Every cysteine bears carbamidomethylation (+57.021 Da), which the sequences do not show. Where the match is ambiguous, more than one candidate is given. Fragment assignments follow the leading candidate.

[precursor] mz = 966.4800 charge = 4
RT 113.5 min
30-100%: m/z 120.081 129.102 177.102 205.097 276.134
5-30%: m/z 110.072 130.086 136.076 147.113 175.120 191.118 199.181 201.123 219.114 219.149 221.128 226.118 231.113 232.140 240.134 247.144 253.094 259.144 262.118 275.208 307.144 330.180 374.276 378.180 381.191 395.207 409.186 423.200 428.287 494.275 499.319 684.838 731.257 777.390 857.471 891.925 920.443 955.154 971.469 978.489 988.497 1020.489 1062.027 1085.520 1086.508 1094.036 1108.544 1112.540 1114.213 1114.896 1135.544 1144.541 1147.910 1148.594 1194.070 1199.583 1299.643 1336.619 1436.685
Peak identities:
  147.113 y(1)
  275.208 y(2)
  374.276 y(3)
  777.390 y(6)
  971.469 y(8)
  1086.508 y(9)
  1199.583 y(10)
  978.489 y(16)^2
  955.154 y(24)^3
  205.097 b(2)
  276.134 b(3)
  423.200 b(4)
  129.102 y(1)-18
  130.086 y(1)-17
  920.443 y(15)-17^2
  177.102 a(2)
  395.207 a(4)
  191.118 int(FA-28)
  201.123 int(VT)
  219.114 int(FA)
  219.149 int(FV-28)
  247.144 int(FV)
  253.094 int(DH)
  110.072 imm(H)
  120.081 imm(F)
  136.076 imm(Y)
Best match: GFAFVTFDDHDTVDKIVVQKYHTIN(deam)GHNCEVKK 0.45 / GFAFVTFDDHDTVDKIVVQ(deam)KYHTINGHNCEVKK 0.25 / GFAFVTFDDHDTVDKIVVQKYHTINGHNCEVKK with an M+1 precursor 0.20
Protein: Heterogeneous nuclear ribonucleoprotein A3 (HNRNPA3, P51991)
Residues: 168-200
Species: Homo sapiens
Neutral mass: 3861.891 Da

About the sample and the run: Sample origin: Homo sapiens. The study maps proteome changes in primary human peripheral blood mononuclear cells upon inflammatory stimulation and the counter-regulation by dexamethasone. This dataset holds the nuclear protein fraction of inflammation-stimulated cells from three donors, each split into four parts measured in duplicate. Recorded for this sample: material: peripheral blood mononuclear cells; treatment: inflammatory stimulation; extract: nuclear proteins; method: Q Exactive LC-MS/MS. Digest: trypsin. The fragmentation method was HCD.